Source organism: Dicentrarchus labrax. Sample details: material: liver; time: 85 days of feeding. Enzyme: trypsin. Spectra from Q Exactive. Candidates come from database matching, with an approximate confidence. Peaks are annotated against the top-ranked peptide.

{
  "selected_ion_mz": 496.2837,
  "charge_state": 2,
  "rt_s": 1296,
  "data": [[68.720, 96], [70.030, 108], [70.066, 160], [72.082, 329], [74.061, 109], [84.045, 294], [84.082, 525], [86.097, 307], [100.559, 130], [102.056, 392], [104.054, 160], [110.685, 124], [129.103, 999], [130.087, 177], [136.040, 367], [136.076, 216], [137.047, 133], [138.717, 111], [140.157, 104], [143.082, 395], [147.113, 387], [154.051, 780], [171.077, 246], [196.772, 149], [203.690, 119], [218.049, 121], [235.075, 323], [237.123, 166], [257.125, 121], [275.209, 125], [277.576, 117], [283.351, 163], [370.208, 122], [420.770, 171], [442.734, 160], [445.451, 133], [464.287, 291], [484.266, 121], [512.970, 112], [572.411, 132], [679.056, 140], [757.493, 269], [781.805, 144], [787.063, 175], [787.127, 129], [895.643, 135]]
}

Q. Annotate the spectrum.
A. 147.113 = y1 +K; 275.209 = y2 +K; 572.411 = y5 +ALL; 757.493 = y7 +AN; 235.075 = b2 +SM[Oxidation]; 129.103 = y1-H2O; 130.087 = y1-NH3; 171.077 = b2-CH4SO; 464.287 = p-CH4SO++; 84.082 = Imm-K-NH3; 86.097 = Imm-L/I; 104.054 = Imm-M

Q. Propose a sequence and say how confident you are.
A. SM[Oxidation]ANALLKK
Match confidence: 0.99